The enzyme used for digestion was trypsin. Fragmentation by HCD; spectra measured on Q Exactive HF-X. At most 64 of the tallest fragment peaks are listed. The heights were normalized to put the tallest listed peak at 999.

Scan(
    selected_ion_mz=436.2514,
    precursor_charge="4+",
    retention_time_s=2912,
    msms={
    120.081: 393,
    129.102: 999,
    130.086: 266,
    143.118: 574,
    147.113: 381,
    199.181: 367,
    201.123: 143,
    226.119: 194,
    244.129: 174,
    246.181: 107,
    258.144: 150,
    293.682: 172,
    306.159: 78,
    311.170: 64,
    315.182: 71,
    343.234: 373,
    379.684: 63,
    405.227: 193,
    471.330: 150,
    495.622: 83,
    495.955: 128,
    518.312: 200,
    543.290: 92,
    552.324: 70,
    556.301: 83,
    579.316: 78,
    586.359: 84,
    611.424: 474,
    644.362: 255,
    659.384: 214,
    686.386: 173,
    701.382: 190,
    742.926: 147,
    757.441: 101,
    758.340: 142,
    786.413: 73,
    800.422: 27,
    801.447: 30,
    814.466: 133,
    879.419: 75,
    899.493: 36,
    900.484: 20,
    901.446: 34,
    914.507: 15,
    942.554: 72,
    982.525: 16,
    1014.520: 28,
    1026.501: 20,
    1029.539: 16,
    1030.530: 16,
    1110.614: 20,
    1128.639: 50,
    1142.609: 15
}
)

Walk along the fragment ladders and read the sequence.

The precursor's neutral mass is 1740.976 Da, given m/z 436.2514 and charge 4+.

In the y series, reading runs from the C-terminus and begins at water plus a proton (19.018):
y1 147.113: +128.095 = K
y2 246.181: +99.068 = V
y3 343.234: +97.053 = P
y4 471.330: +128.096 = K
y5 586.359: +115.029 = D
y6 701.382: +115.023 = D
y7 814.466: +113.084 = L/I
y8 942.554: +128.088 = K
y9 1128.639: +186.085 = W
MH+ minus the last y ion: 613.34 = a gap of unknown composition

With a proton (1.007) as the starting point, the b ladder from the N-terminus reads:
b 258.144: +257.137 = possibly E + K, or R + T (order not shown)
b 800.422: +542.278 = a gap of unknown composition

Across the two ladders, b 258.144 to the complement of y 1128.639: 356.21 = a gap of unknown composition

Sequence with mass gaps: <257.137><356.21>WKLDDKPVK. L stands for leucine or isoleucine, which have the same mass.

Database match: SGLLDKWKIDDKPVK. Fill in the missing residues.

SGL accounts for the 257.137 gap (calc. 257.138).
LDK accounts for the 356.21 gap (calc. 356.206).
The peptide's calculated mass is 1740.977 Da.

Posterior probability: 0.99
Annotated peaks: 147.113 (y1); 246.181 (y2); 343.234 (y3); 471.330 (y4); 586.359 (y5); 293.682 (y5²⁺); 701.382 (y6); 814.466 (y7); 942.554 (y8); 1128.639 (y9); 686.386 (y11²⁺); 742.926 (y12²⁺); 495.622 (y12³⁺); 552.324 (y14³⁺); 258.144 (b3); 800.422 (b7); 129.102 (y1-H2O); 130.086 (y1-NH3); 543.290 (internal LDKW); 495.955 (y12³⁺ iso1)